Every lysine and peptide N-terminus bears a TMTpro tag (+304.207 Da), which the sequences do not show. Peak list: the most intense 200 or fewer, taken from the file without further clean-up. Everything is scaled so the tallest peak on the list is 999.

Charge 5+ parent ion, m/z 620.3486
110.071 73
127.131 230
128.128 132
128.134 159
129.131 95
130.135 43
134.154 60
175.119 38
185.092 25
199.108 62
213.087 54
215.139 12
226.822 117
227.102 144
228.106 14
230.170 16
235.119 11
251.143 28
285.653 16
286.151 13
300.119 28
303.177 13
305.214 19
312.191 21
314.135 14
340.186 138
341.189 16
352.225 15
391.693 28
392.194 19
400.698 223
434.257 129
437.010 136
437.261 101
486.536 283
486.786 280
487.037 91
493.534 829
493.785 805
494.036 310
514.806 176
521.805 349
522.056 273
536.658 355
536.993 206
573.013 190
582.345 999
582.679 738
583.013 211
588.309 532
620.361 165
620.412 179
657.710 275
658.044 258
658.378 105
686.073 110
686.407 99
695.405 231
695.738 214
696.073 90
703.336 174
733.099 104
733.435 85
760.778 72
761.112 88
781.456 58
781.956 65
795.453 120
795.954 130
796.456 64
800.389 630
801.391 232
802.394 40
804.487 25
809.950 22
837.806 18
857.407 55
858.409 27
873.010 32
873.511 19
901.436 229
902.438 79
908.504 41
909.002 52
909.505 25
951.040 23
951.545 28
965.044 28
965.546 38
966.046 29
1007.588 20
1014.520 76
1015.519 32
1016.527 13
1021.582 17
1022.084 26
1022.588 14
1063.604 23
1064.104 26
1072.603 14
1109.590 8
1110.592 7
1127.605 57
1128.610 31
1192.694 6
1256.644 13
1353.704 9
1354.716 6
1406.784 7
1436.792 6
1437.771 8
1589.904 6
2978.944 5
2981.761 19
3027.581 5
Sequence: ELRELETKHPELITPDSPTQR
Match confidence: near certain, 99%
Modifications: only the fixed ones | Calculated mass: 3096.7065 Da | Share of listed intensity explained: 58% | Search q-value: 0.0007 | Residues the ladder does not order: L2-R3, E4-K8, P18-T19
Annotation:
ion	m/z
b9³⁺	582.345
b9³⁺ isotope	582.679
y7	800.389
y5	588.309
b8³⁺	536.658
b11³⁺	657.710
b11³⁺ isotope	658.044
y7 isotope	801.391
b12³⁺	695.405
tag reporter	127.131
y8	901.436
y7²⁺	400.698
b12³⁺ isotope	695.738
b9³⁺ 2nd isotope	583.013
b8³⁺ isotope	536.993
y6	703.336
tag reporter	128.134
int PE	227.102
int PEL	340.186
tag reporter	128.128
b1	434.257
b11³⁺ 2nd isotope	658.378
b13³⁺	733.099
tag reporter	129.131
b12³⁺ 2nd isotope	696.073
b13³⁺ isotope	733.435
y8 isotope	902.438
y9	1014.520
imm. H	110.071
int TP	199.108
tag reporter	134.154
y10	1127.605
int PD	213.087
tag reporter	130.135
y7 2nd isotope	802.394
y1	175.119
b9²⁺	873.010
y9 isotope	1015.519
y10 isotope	1128.610
y4²⁺	251.143
y7-H2O²⁺	391.693
int PDS	300.119
b8²⁺	804.487
int SP	185.092
int ITP	312.191
b9²⁺ isotope	873.511
y7-H2O²⁺ isotope	392.194
cleaved tag	305.214
y5-H2O²⁺	285.653
int PEL isotope	341.189
b3²⁺	352.225
int TPD	314.135
int PE isotope	228.106
int RE	286.151
y9 2nd isotope	1016.527
y2	303.177
y11	1256.644
int IT	215.139
int HP	235.119
y12	1353.704
y10-H2O	1109.590
y10-H2O isotope	1110.592
y12 isotope	1354.716

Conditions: The proteins had been digested by trypsin. Instrument used: Orbitrap Fusion Lumos.